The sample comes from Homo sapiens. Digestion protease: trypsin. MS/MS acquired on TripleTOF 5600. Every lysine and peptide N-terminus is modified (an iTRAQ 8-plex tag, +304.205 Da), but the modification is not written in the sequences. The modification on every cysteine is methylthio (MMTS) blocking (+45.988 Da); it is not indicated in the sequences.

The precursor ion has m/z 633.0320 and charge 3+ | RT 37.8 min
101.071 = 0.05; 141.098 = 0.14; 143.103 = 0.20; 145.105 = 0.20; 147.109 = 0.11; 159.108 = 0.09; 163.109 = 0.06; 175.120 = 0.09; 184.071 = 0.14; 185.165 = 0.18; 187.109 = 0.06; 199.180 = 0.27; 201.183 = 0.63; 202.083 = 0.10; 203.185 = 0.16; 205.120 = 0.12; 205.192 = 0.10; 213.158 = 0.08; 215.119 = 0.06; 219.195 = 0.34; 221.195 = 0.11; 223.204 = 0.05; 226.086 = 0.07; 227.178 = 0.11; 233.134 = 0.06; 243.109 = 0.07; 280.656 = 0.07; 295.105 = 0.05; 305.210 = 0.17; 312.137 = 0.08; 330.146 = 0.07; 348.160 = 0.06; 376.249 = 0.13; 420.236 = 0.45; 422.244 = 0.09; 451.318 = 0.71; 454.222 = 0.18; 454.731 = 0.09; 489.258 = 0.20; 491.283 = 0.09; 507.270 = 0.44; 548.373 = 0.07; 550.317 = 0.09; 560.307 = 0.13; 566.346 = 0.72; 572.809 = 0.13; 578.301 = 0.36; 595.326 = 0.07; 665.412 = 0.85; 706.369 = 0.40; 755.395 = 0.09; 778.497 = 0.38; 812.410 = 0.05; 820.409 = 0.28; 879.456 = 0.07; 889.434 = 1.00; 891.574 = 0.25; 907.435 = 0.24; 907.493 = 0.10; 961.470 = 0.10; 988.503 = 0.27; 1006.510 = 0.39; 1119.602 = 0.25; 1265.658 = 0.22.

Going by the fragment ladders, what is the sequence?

With m/z 633.0320 and charge 3+, the precursor has a neutral mass of 1896.074 Da.

y fragments, read from the C-terminus, starting with one water and one proton (19.018):
y1 451.318: +432.300 = K(+304.21)
y2 566.346: +115.028 = D
y3 665.412: +99.066 = V
y4 778.497: +113.085 = L/I
y5 891.574: +113.077 = L/I
Interval from the last y ion to the full peptide (MH+): 1005.51 = residues not identified by this step

The b ions, taken from the N-terminus, build up from a proton (1.007):
b1 420.236: +419.229 = D with the terminal +304.21
b2 507.270: +87.034 = S
b3 578.301: +71.031 = A
b4 706.369: +128.068 = Q
b5 820.409: +114.040 = N
b6 907.435: +87.026 = S
b7 1006.510: +99.075 = V
b8 1119.602: +113.092 = L/I

The matching peptide is DSAQNSVIIVDK; 1896.078 Da is its calculated mass. The steps do not tell L from I, so the letters chosen there are not shown by the ladders.

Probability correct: 99%
Assigned peaks:
* 451.318 = y1
* 566.346 = y2
* 665.412 = y3
* 778.497 = y4
* 891.574 = y5
* 420.236 = b1
* 507.270 = b2
* 578.301 = b3
* 706.369 = b4
* 820.409 = b5
* 907.435 = b6
* 1006.510 = b7
* 1119.602 = b8
* 489.258 = b2-H2O
* 560.307 = b3-H2O
* 889.434 = b6-H2O
* 988.503 = b7-H2O
* 550.317 = a3
* 184.071 = internal-NS-H2O
* 185.165 = internal-VI-CO
* 187.109 = internal-SV
* 202.083 = internal-NS
* 213.158 = internal-VI
* 243.109 = internal-QN
* 101.071 = imm Q
* 305.210 = cleaved tag